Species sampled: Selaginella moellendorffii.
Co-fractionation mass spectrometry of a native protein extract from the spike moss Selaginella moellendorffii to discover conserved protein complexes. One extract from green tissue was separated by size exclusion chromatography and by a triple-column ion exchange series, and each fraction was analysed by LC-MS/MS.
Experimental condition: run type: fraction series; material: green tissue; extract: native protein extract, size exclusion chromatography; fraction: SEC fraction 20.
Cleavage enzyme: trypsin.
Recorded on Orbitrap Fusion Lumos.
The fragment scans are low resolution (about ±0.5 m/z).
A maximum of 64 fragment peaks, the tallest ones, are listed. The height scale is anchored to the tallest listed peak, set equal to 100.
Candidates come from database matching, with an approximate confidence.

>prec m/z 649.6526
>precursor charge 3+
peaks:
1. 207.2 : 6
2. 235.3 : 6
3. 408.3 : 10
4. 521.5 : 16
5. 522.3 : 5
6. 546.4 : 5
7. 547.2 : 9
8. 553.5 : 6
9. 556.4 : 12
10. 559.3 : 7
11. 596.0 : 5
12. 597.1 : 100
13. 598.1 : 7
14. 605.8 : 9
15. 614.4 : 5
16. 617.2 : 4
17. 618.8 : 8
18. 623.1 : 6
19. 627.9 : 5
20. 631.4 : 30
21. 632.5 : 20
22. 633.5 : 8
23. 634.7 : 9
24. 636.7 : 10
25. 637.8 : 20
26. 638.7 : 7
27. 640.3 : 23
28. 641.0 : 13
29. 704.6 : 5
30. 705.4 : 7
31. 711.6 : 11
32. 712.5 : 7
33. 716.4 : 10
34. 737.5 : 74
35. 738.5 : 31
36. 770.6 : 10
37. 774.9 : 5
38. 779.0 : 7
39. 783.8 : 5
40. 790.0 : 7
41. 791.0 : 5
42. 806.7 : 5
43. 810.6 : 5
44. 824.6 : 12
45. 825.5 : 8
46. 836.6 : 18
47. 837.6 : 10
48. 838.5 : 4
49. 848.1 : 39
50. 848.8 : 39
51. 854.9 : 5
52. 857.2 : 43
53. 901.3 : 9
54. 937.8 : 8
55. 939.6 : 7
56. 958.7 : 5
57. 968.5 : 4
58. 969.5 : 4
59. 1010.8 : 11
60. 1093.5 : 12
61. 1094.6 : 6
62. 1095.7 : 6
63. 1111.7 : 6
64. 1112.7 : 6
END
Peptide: SFFDDVLDATVSELNFK
Assignment confidence: firm
Mods: none
Chemical formula: C89H131N19O30
Precursor error: +2.6 ppm
Residues whose order the peaks leave open: S1-F2, F3-V6, S12-E13, N15-F16
Peak assignments:
235.3 b_2
408.3 y_3
521.5 y_4
522.3 y_4 isotope
556.4 b_10++
597.1 b_11-H2O++
605.8 b_11++
618.8 y_11++
711.6 b_6
712.5 b_6 isotope
737.5 y_6
738.5 y_6 isotope
770.6 b_14++
824.6 b_7
825.5 b_7 isotope
836.6 y_7
837.6 y_7 isotope
848.1 y_15-H2O++
857.2 y_15++
901.3 b_16++
937.8 y_8
939.6 b_8
1111.7 b_10